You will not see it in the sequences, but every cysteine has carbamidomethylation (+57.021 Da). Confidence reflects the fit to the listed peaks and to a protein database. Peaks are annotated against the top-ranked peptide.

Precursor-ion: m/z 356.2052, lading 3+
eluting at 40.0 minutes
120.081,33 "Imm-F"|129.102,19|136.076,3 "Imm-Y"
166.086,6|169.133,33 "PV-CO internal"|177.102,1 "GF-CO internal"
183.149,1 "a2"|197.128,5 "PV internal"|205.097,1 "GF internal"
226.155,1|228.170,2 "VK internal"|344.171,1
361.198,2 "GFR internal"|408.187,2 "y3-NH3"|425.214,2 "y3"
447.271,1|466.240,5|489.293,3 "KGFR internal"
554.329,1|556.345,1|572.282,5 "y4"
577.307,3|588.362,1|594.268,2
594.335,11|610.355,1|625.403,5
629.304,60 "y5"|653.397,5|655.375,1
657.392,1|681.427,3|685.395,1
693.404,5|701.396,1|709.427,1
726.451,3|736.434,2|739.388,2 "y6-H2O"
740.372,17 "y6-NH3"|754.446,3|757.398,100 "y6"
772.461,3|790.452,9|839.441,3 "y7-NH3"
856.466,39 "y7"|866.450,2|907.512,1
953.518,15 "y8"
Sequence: LPVKGFRSY (very high)
Explained intensity: 77%
Protein: DNA topoisomerase 2-alpha (TOP2A, P11388)
Location: 262-270
Residues the ladder does not order: R7-Y9

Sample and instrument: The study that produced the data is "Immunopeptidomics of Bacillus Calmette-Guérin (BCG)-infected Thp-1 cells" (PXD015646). Recorded for this sample: organism: Homo sapiens infected with Mycobacterium bovis BCG; strain: THP-1; material: macrophage-like cells (PMA-differentiated); treatment: infection with BCG-GFP; extract: HLA class I-bound peptides (W6/32 immunoprecipitation); fraction: pooled odd HPLC fractions. No protease digestion was performed before the peptides were measured. Instrument of acquisition: Orbitrap Fusion Lumos.